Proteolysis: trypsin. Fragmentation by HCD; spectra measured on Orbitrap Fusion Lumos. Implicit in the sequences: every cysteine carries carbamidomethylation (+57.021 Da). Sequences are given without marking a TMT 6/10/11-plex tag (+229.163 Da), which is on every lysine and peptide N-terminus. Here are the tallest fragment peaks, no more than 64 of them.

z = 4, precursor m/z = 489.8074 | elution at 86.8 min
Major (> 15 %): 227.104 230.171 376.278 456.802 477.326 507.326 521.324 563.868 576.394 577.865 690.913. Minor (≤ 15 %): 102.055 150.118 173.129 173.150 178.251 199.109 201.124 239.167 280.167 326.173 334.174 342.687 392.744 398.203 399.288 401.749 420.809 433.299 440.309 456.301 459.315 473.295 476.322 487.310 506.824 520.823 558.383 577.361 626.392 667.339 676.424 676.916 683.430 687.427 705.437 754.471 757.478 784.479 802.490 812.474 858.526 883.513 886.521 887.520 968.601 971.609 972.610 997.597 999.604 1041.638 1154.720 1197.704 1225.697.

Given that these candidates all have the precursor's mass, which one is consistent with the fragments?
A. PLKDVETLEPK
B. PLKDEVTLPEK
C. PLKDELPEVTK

It's C: PLKDELPEVTK.

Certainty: 99%
Fragment ions:
y(1) +K 376.28
y(2) +T 477.33
y(2)++ 239.17
y(3) +V 576.39
y(4) +E 705.44
y(5) +P 802.49
y(5)++ 401.75
b(2) +PL 440.31
b(3)++ +K 399.29
b(4)++ +D 456.80
b(5) +E 1041.64
b(5)++ 521.32
b(6) +L 1154.72
b(6)++ 577.87
b(7)++ +P 626.39
b(8)++ +E 690.91
y(2)-H2O 459.32
y(3)-H2O 558.38
y(4)-H2O 687.43
y(5)-H2O 784.48
y(5)-H2O++ 392.74
int(VT-CO) 173.13
int(PE-CO) 199.11
int(VT) 201.12
int(PE) 227.10
int(PEV) 326.17
int(KD) 473.30
imm E 102.06
intact tag 230.17